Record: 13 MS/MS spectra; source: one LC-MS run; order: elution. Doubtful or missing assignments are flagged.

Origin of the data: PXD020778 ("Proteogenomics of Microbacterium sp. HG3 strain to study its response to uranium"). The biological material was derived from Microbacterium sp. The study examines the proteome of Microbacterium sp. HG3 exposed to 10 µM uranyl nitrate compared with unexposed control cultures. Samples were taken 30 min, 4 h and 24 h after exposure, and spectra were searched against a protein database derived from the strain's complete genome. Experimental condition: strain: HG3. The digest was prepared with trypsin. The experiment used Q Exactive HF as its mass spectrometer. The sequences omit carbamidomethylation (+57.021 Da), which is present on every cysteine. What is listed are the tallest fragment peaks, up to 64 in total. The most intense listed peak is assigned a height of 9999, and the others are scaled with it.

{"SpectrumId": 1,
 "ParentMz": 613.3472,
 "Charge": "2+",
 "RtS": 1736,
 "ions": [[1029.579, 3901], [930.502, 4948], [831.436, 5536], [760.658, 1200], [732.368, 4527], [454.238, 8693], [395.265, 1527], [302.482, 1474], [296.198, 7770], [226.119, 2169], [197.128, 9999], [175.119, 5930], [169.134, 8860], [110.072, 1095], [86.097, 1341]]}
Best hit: PVVVVATNEAAR
ID confidence: strong
Modifications: none
Error: -2.3 ppm
Observed mass: 1224.680 Da
Ions assigned: 169.134 a2, 175.119 y1, 197.128 b2, 296.198 b3, 395.265 b4, 732.368 y7, 831.436 y8, 930.502 y9, 1029.579 y10

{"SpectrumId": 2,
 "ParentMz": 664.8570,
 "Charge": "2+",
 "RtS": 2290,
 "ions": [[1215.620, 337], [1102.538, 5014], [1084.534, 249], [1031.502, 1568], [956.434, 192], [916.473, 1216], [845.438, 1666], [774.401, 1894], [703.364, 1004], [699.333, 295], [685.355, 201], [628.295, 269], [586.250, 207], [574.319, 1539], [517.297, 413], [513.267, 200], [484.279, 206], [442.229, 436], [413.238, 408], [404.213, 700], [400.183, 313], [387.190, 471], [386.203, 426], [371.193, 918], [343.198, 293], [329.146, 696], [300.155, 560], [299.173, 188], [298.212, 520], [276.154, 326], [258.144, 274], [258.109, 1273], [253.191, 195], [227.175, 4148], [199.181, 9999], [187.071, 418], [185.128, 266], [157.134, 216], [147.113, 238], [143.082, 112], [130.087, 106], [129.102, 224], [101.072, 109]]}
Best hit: IIADAAAEGLQQ(+0.98)K
ID confidence: very strong
Modifications: deamidation on Q12
Error: +0.8 ppm
Observed mass: 1327.699 Da
Ions assigned: 101.072 imm(Q), 129.102 y1-H2O, 130.087 y1-NH3, 143.082 internal AA, 147.113 y1, 157.134 internal IA-CO, 185.128 internal IA, 187.071 internal AD, 199.181 a2, 227.175 b2, 258.109 internal QQ(+0.98), 258.144 y2-H2O, 276.154 y2, 298.212 b3, 299.173 internal GLQ, 300.155 internal IAD, 329.146 internal ADAA, 371.193 internal LQQ(+0.98), 386.203 y3-H2O, 387.190 y3-NH3, 404.213 y3, 413.238 b4, 484.279 b5, 517.297 y4, 574.319 y5, 685.355 y6-H2O, 703.364 y6, 774.401 y7, 845.438 y8, 916.473 y9, 1031.502 y10, 1084.534 y11-H2O, 1102.538 y11, 1215.620 y12

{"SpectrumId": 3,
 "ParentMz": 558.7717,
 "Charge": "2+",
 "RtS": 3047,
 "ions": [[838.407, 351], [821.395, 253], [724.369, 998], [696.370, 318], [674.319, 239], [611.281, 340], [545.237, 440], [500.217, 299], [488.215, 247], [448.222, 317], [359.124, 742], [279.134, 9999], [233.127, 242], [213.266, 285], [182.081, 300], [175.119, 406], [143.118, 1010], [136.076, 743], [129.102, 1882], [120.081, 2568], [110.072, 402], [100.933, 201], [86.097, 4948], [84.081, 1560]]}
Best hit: FDKGYINPY
ID confidence: weak
Runners-up: FDKGYLNPY - weak
I/L variants: identical fragment masses.
Observed mass: 1115.529 Da
Ions assigned for the leading candidate: 84.081 imm(K-NH3), 86.097 imm(L/I), 120.081 imm(F), 136.076 imm(Y), 182.081 y1, 279.134 y2, 448.222 b4, 611.281 b5, 696.370 a6, 724.369 b6, 821.395 b7-NH3, 838.407 b7

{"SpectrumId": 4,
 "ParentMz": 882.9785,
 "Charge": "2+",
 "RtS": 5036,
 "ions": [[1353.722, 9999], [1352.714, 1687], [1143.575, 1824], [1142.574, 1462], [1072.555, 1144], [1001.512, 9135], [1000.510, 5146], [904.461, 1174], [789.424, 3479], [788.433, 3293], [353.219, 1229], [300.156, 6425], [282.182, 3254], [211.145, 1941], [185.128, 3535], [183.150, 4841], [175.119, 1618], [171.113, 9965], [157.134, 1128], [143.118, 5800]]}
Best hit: GLELPIAAPN(+0.98)SQGELVR
ID confidence: moderate
Runners-up: GLELPIAAPNSQ(+0.98)GELVR - very weak
Positional isomers that this scan does not fully resolve.
Observed mass: 1763.942 Da
Ions assigned for the leading candidate: 143.118 a2, 157.134 internal IA-CO, 171.113 b2, 175.119 y1, 183.150 internal LP-CO, 185.128 internal IA, 211.145 internal LP, 282.182 internal PIA, 300.156 b3, 353.219 internal PIAA, 788.433 y7, 1000.510 y9, 1142.574 y11, 1143.575 y11 isotope, 1352.714 y13

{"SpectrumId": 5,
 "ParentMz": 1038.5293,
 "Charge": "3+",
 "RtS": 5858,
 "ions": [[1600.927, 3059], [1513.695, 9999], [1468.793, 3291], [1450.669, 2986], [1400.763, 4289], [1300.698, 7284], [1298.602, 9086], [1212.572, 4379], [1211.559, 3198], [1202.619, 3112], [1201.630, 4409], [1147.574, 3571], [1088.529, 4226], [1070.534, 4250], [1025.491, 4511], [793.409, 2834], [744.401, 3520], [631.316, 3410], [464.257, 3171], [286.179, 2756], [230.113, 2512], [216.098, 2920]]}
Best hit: YRDPVIGADTLVVSISQSGETMDTLM(+15.99)AVK via the M+1 peak
ID confidence: strong
Modifications: oxidation on M26
Observed mass: 3112.566 Da (M+1 peak)
Ions assigned: 216.098 internal SQ, 464.257 y4, 631.316 b5, 744.401 b6, 793.409 y7, 1025.491 y9, 1070.534 b10-H2O, 1088.529 b10, 1147.574 y22-H2O++, 1201.630 b11, 1211.559 y11, 1212.572 y11 isotope, 1298.602 y12, 1300.698 b12, 1468.793 b14-H2O, 1513.695 y14

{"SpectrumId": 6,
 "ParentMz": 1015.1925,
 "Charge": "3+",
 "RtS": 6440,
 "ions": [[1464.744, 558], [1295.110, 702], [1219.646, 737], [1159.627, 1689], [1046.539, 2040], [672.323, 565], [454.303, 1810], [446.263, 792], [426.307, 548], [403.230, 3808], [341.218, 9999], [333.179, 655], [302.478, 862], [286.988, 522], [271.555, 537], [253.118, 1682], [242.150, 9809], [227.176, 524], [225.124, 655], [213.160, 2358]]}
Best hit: LQVIVGNDGGGTIFDALEVASSARPGDLDR via the M+1 peak
ID confidence: weak
Observed mass: 3042.556 Da (M+1 peak)
Ions assigned: 213.160 internal VI, 225.124 b2-NH3, 242.150 b2, 341.218 b3, 403.230 y3, 426.307 a4, 454.303 b4

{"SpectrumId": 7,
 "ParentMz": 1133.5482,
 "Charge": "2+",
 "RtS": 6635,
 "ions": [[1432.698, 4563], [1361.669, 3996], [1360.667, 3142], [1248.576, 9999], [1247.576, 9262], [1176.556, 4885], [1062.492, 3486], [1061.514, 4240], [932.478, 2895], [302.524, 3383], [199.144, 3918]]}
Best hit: VVYDLDEALADEPDAVMMLR via the M+1 peak
ID confidence: strong
Modifications: none
Observed mass: 2265.082 Da (M+1 peak)
Ions assigned: 199.144 b2, 932.478 y8, 1061.514 y9, 1176.556 y10, 1247.576 y11, 1248.576 y11 isotope, 1360.667 y12, 1361.669 y12 isotope

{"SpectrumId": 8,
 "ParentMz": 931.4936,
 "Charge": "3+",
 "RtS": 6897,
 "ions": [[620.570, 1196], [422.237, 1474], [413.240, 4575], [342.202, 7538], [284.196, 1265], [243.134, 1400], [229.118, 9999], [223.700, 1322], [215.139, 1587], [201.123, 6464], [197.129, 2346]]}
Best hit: unknown
Observed mass: 2791.459 Da

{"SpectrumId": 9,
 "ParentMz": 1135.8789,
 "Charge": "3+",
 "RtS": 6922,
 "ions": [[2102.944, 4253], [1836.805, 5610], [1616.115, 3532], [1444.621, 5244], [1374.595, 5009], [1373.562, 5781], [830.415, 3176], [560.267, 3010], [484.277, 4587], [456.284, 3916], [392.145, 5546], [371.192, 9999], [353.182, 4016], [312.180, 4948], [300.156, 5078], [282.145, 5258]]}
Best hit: EVAALVDEFLVDPAVYEVAGEDQDSSTIEHR via the M+2 peak
ID confidence: weak
Observed mass: 3404.615 Da (M+2 peak)
Ions assigned: 282.145 b3-H2O, 300.156 b3, 312.180 y2, 353.182 b4-H2O, 371.192 b4, 392.145 internal DEF, 456.284 a5, 484.277 b5, 1444.621 y13, 2102.944 y19

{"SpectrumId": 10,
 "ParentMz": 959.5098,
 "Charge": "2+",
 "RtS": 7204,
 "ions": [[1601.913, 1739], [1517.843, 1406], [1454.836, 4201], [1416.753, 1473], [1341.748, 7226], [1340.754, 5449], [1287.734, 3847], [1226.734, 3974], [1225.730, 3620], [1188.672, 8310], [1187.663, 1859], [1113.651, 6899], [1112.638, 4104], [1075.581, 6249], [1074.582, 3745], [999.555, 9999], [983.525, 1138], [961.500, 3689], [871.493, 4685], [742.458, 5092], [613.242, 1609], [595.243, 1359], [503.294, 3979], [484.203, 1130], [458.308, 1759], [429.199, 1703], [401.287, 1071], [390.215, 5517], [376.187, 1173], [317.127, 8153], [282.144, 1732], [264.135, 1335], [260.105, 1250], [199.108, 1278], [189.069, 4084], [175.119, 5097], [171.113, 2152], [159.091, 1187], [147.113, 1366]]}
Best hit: unidentified
Observed mass: 1917.005 Da

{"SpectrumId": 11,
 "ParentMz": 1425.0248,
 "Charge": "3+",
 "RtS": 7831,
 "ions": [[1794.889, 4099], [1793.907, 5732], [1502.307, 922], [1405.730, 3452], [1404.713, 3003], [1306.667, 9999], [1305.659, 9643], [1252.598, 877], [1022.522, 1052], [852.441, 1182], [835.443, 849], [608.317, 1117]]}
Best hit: EPISLHTPLGEDGDSEFGDLIEDTEAVVPADAVGFTMLQR via the M+2 peak
ID confidence: weak
Observed mass: 4272.053 Da (M+2 peak)
Ions assigned: 852.441 y7, 1305.659 y12, 1306.667 y12 isotope, 1404.713 y13

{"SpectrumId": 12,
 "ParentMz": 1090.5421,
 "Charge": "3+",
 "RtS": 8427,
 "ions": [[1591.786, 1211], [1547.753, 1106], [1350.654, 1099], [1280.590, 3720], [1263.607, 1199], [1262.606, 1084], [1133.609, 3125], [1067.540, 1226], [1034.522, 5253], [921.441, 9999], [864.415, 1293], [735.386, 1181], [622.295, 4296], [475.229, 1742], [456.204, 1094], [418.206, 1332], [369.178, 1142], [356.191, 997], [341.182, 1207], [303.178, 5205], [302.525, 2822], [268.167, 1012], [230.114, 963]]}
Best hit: VGGFVASAEGFTGQPGVINGSSDVLGEIFGDAGR via the M+2 peak
ID confidence: moderate
Runners-up: VGGFVASAEGFTGQPGVIN(+0.98)GSSDVLGEIFGDAGR via the M+1 peak - very weak
The extra dalton could be deamidation or an isotope peak.
Observed mass: 3268.604 Da (M+2 peak)
Ions assigned for the leading candidate: 230.114 internal ASA, 303.178 y3, 418.206 y4, 475.229 y5, 622.295 y6, 735.386 y7, 864.415 y8, 921.441 y9, 1034.522 y10, 1133.609 y11, 1547.753 y32-NH3++

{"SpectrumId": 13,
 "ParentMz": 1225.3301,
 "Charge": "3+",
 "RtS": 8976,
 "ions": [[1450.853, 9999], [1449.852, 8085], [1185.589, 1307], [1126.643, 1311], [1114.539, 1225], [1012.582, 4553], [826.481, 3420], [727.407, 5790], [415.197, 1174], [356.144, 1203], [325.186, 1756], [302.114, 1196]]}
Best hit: DWLLESGAELAPEELIIADAAPVQISVIPAAIAER via the M+3 peak
ID confidence: weak
Observed mass: 3672.968 Da (M+3 peak)
Ions assigned: 302.114 b2, 325.186 internal PVQ, 356.144 internal PEE, 415.197 b3, 727.407 y7, 1114.539 b10, 1185.589 b11